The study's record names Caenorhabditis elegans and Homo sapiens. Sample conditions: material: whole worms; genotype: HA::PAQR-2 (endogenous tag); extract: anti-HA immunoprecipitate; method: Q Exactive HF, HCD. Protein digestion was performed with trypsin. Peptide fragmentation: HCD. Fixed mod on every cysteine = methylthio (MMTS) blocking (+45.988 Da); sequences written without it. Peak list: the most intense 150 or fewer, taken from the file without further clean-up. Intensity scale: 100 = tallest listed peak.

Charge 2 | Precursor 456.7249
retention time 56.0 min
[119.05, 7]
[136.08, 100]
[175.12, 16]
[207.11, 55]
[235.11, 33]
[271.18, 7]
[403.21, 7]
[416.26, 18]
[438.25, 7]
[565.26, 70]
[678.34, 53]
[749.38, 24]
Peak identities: y1 +R 175.12; y4 +GAI 416.26; y5 +C 565.26; y6 +I 678.34; y7 +A 749.38; b2 +YA 235.11; y2-NH3 271.18; a2 207.11; imm(Y) 136.08
Ranking:
- YAICGAIR 0.99
Precursor mass error: -0.5 ppm
Explained intensity: 95%
Observed mass: 911.435 Da
Residues the ladder does not order: G5-I7